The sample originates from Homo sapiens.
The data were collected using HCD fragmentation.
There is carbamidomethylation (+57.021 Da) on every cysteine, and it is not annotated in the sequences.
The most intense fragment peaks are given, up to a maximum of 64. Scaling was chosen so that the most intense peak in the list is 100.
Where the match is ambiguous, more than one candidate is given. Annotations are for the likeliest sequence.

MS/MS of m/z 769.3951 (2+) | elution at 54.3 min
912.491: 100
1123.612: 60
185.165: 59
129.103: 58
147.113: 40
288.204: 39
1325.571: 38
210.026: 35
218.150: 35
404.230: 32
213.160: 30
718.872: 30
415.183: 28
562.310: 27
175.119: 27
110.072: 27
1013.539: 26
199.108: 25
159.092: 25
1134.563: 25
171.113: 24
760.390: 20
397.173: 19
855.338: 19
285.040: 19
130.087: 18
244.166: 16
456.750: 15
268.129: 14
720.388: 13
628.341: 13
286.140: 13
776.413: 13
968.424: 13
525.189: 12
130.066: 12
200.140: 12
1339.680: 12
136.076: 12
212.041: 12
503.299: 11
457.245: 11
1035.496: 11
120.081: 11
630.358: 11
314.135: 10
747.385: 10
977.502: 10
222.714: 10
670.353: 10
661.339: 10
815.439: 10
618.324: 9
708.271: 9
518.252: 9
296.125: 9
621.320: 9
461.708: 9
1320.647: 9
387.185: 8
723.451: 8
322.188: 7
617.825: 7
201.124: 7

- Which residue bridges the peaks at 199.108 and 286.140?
  Gap: 87.032 | Match: serine (S) | Residue mass: 87.032

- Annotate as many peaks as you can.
  110.072 immonium H, 129.103 y1-H2O, 130.087 y1-NH3, 147.113 y1, 159.092 immonium W, 171.113 a2, 185.165 int. IV-CO, 199.108 b2, 200.140 y2-H2O, 201.124 y2-NH3, 213.160 int. IV, 218.150 y2, 268.129 b3-H2O, 286.140 b3, 296.125 int. PSE-H2O, 314.135 int. PSE, 387.185 a4, 397.173 b4-H2O, 404.230 y3, 415.183 b4, 457.245 y7++, 461.708 b8++, 503.299 y4, 518.252 b9++, 562.310 y9++, 617.825 y10-H2O++, 618.324 y10-H2O++ M+1, 621.320 int. PIHCI, 661.339 y11-H2O++, 670.353 y11++, 718.872 y12++, 720.388 int. PIHCIV, 760.390 precursor-H2O++, 776.413 y6, 1035.496 b9, 1123.612 y9, 1134.563 b10, 1320.647 b11, 1339.680 y11

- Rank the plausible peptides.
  {"TPSEPIHCIVWAK": "very strong, 99%"}

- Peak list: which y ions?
  y1, y2, y3, y4, y6, y7, y9, y11 and y12.

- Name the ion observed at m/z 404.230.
  You are looking at y3 at m/z 404.230, which corresponds to the last 3 residues (WAK), charge 1+.

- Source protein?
  SUMO-activating enzyme subunit 2 (UBA2, Q9UBT2), residues 178 to 190.